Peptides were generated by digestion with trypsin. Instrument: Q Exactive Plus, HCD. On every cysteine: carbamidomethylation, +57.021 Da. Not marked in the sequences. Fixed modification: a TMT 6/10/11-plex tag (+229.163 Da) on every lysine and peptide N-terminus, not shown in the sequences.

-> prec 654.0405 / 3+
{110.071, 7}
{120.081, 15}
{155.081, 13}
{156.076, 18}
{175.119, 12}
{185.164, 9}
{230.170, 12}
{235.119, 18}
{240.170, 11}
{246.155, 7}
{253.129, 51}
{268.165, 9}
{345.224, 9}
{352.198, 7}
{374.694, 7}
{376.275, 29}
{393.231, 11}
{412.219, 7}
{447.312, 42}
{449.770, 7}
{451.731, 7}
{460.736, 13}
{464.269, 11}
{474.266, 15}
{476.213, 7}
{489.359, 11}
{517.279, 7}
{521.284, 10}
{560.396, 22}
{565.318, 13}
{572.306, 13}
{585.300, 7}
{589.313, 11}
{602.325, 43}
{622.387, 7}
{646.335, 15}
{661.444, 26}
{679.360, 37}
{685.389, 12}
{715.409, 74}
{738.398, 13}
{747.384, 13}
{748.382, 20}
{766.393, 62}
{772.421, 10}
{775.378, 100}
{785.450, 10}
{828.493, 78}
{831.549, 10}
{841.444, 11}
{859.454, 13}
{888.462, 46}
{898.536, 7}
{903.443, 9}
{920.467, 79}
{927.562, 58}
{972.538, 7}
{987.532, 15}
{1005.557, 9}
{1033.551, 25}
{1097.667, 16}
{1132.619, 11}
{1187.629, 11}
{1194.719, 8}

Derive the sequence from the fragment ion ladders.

Taking the precursor at m/z 654.0405 with its charge of 3+, we get a neutral mass of 1959.100 Da.

For the y series, read from the C-terminus and start from water plus a proton (19.018):
y1 175.119: +156.101 = R
y2 246.155: +71.036 = A
y3 345.224: +99.069 = V
y4 474.266: +129.042 = E
y5 602.325: +128.059 = Q
y6 715.409: +113.084 = L/I
y7 828.493: +113.084 = L/I
y8 927.562: +99.069 = V
y10 1097.667: +170.105 = a gap that may be A + V, or G + L/I (this step gives no order)
y11 1194.719: +97.052 = P
Subtracting the last y ion from MH+: 765.39 = a gap, not read here

b ladder, starting at 1.007 for a proton, read from the N-terminus:
b1 393.231: +392.224 = Y with the terminal +229.16
b2 464.269: +71.038 = A
b3 565.318: +101.049 = T
b4 679.360: +114.042 = N
b5 766.393: +87.033 = S
b7 920.467: +154.074 = a gap that may be G + P (this step gives no order)
b8 1033.551: +113.084 = L/I
b9 1132.619: +99.068 = V

Given the precursor mass, the b ion at 920.467 and the y ion at 1097.667 break bonds that are 57.02 apart: G

YATNSPGIVLLQEVAR, calculated mass 1959.099 Da, is the peptide that was matched. The mass differences alone cannot distinguish L from I.

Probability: 99%
Peak annotations: y1+ = 175.119, y2+ = 246.155, y3+ = 345.224, y4+ = 474.266, y5+ = 602.325, y6+ = 715.409, y7+ = 828.493, y8+ = 927.562, y10+ = 1097.667, y11+ = 1194.719, b1+ = 393.231, b2+ = 464.269, b3+ = 565.318, b4+ = 679.360, b5+ = 766.393, b7+ = 920.467, b8+ = 1033.551, b9+ = 1132.619, y5-NH3+ = 585.300, b5-H2O+ = 748.382, b7-NH3+ = 903.443, a5+ = 738.398, a8+ = 1005.557, internal PG = 155.081, internal PGI = 268.165, cleaved tag = 230.170